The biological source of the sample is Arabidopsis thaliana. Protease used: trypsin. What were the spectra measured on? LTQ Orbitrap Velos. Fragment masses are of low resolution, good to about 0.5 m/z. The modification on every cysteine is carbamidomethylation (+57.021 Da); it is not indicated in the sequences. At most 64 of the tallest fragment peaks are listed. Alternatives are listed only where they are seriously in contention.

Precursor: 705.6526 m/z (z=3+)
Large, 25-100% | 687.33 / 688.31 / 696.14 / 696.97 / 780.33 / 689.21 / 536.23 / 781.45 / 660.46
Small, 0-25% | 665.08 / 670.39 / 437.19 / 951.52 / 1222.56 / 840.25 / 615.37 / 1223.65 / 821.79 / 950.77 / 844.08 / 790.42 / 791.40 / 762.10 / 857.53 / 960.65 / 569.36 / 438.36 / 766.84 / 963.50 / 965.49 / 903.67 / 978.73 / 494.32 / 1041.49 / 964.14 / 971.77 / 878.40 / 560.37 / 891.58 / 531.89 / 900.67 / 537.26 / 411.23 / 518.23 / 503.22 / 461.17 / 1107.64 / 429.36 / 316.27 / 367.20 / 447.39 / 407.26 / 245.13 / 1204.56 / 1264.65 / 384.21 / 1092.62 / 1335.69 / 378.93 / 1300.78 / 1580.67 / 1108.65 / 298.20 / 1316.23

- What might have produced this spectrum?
  1) TLTIGEDTFEDLDEVM[Oxidation]DR (99%)

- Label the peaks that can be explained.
  y3+ 437.19, y4+ 536.23, y6+ 780.33, y7++ 447.39, y9++ 569.36, y14++ 844.08, y15++ 900.67, y16++ 950.77, b3+ 316.27, b4+ 429.36, b6+ 615.37, b10+ 1107.64, b11+ 1222.56, b12+ 1335.69, b14++ 790.42, b15++ 840.25, y4-H2O+ 518.23, y9-H2O++ 560.37, y15-H2O++ 891.58, b3-H2O+ 298.20, b4-H2O+ 411.23, b11-H2O+ 1204.56, y4+ M+1 537.26, y6+ M+1 781.45, b10+ M+1 1108.65, b11+ M+1 1223.65

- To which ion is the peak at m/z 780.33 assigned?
  m/z: 780.33 | Ion: y6+ | Description: the last 6 residues (DEVMDR), charge 1+

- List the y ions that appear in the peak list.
  y3, y4, y6, y7, y9, y14, y15 and y16.

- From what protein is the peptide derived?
  Transcription elongation factor SPT6 homolog (SPT6, A8MS85), residues 1295 to 1312 (shared; other genes: 4).

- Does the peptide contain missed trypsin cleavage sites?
  None were missed.